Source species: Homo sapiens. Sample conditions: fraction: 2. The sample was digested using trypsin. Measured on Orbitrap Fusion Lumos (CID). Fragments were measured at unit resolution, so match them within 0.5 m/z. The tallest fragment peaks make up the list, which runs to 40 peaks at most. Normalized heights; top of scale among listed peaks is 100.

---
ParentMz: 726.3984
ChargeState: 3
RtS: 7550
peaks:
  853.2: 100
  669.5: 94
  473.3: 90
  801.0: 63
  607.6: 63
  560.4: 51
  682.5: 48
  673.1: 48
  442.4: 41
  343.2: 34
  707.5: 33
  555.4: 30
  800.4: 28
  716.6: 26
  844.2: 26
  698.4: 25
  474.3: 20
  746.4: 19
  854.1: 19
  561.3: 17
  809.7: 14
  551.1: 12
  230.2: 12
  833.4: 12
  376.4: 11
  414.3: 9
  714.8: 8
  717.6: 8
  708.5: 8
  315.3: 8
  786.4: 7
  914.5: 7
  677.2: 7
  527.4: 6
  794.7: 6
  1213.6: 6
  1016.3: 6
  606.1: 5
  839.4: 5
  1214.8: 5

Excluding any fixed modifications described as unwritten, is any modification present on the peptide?
Yes, it has a TMT 6/10/11-plex tag on the N-terminus and a TMT 6/10/11-plex tag on K15.

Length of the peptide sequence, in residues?
Residue count: 15.

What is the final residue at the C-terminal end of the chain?
Lysine (K)

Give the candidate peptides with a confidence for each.
(tmt)-QLPAFQEGIMSWSPK(tmt) - 0.99

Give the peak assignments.
376.4 = y(1) | 473.3 = y(2) | 474.3 = y(2) M+1 | 551.1 = b(8) 2+ | 560.4 = y(3) | 561.3 = y(3) M+1 | 607.6 = b(9) 2+ | 673.1 = b(10) 2+ | 707.5 = b(11)-H2O 2+ | 716.6 = b(11) 2+ | 746.4 = y(4) | 786.4 = b(5) | 800.4 = b(12)-H2O 2+ | 809.7 = b(12) 2+ | 833.4 = y(5) | 844.2 = b(13)-H2O 2+ | 853.2 = b(13) 2+ | 914.5 = b(6) | 1213.6 = b(9)

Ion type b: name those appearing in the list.
b5, b6, b8, b9, b10, b11, b12 and b13.